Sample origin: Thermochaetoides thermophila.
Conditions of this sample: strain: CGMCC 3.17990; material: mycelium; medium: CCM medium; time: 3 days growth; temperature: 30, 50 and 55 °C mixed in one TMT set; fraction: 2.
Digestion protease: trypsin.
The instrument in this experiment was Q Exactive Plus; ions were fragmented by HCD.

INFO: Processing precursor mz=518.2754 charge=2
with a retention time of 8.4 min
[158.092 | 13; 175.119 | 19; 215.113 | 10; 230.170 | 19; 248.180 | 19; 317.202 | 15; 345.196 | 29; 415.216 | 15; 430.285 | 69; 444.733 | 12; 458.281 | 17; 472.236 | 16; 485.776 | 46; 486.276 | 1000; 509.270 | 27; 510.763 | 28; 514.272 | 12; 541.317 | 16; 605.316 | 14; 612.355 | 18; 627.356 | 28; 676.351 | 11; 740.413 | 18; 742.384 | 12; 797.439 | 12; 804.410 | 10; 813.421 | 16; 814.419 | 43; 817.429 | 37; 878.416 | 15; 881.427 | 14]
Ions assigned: 175.12 is y(1) +R; 345.20 is b(1) +(+229.16)-D; 458.28 is b(2) +I; 605.32 is b(3) +M(+15.99); 676.35 is b(4) +A; 804.41 is b(5) +Q; 158.09 is y(1)-NH3; 215.11 is y(2)-NH3; 514.27 is y(5)-CH4SO; 627.36 is y(6)-CH4SO; 541.32 is b(3)-CH4SO; 612.36 is b(4)-CH4SO; 740.41 is b(5)-CH4SO; 797.44 is b(6)-CH4SO; 317.20 is a(1); 430.29 is a(2); 486.28 is p-CH4SO 2+; 509.27 is p-H2O 2+; 230.17 is whole tag
Proposed sequence: (+229.16)-DIM(+15.99)AQGR
Posterior probability: 90%
Calculated mass: 1034.5382 Da
Explained intensity: 83%
Cleavages seen: 6 of 6
Neutral mass: 1034.536 Da
Residues whose order the peaks leave open: none